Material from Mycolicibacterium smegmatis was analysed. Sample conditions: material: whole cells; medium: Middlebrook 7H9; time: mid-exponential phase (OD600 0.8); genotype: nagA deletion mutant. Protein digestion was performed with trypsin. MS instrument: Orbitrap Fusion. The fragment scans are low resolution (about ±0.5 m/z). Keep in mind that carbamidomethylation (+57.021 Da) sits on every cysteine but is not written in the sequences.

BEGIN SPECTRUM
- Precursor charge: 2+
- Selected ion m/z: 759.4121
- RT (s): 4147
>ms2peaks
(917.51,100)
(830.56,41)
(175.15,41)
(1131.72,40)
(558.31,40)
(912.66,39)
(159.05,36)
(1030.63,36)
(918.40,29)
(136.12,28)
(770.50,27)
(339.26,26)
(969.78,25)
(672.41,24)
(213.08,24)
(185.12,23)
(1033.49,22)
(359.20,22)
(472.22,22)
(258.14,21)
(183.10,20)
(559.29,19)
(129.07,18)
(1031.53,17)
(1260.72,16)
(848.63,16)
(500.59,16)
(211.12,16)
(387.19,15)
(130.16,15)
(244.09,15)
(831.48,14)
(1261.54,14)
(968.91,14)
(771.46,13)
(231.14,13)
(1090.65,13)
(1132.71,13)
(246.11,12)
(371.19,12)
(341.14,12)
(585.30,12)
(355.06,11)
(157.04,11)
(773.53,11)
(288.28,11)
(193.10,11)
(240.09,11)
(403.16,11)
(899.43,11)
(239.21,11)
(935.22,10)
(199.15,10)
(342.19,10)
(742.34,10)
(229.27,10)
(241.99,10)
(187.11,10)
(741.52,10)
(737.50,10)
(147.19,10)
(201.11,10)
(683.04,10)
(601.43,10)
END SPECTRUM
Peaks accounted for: 175.15 is y1 +R; 246.11 is y2 +A; 472.22 is y4 +LI; 672.41 is y6 +AE; 773.53 is y7 +T; 830.56 is y8 +G; 917.51 is y9 +S; 1030.63 is y10 +L; 1131.72 is y11 +T; 1260.72 is y12 +E; 159.05 is b2 +TG; 258.14 is b3 +V; 387.19 is b4 +E; 157.04 is y1-H2O; 240.09 is b3-H2O; 899.43 is b10-H2O; 359.20 is y3 or a4; 601.43 is y5 or b6; 831.48 is y8 13C; 918.40 is y9 13C; 1031.53 is y10 13C; 1132.71 is y11 13C; 1261.54 is y12 13C
Interpretation: TGVETLSGTAELIAR
Assignment confidence: 99%
Close rivals: n/a
Mods: none
Error: -0.0 ppm
Residues the ladder does not order: T1-G2, A10-E11